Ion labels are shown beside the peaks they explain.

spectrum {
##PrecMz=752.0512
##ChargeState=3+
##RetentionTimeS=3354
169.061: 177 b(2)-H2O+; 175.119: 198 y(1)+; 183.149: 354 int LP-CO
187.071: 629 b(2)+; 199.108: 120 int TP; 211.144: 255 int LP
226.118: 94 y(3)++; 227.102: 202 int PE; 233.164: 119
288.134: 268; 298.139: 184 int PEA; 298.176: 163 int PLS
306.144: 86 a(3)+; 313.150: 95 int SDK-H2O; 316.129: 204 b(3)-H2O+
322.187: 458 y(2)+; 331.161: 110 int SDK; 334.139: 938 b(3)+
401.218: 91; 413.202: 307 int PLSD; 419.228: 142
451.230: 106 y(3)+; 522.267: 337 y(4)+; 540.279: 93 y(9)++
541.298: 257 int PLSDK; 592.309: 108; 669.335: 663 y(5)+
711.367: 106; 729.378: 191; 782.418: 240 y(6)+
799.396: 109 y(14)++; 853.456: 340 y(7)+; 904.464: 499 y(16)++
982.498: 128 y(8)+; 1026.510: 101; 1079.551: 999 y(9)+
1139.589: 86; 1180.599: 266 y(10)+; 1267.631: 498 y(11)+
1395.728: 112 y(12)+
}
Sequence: EGFLPLSDKSTPEAIFAEFR, very strong, 99%
Modifications: none | Elemental formula: C104H156N24O32 | Calculated mass: 2253.1317 Da | Share of listed intensity explained: 88% | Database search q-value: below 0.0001 | Protein: S1 motif domain-containing protein (VSAL_I1724, B6EMZ9) | Taxon: Aliivibrio salmonicida | Observed mass: 2253.132 Da | Residues whose order the peaks leave open: E1-G2, P5-L6, S7-D8

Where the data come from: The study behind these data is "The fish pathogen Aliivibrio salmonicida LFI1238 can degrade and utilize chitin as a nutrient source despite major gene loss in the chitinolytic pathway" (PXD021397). The sample is from Aliivibrio salmonicida LFI1238. Sample details: strain: LFI1238; medium: minimal medium with 1% beta-chitin as sole carbon source; time: mid-exponential phase. Digestion enzyme: trypsin. The fragmentation method was HCD, and the measurements were made on Q Exactive.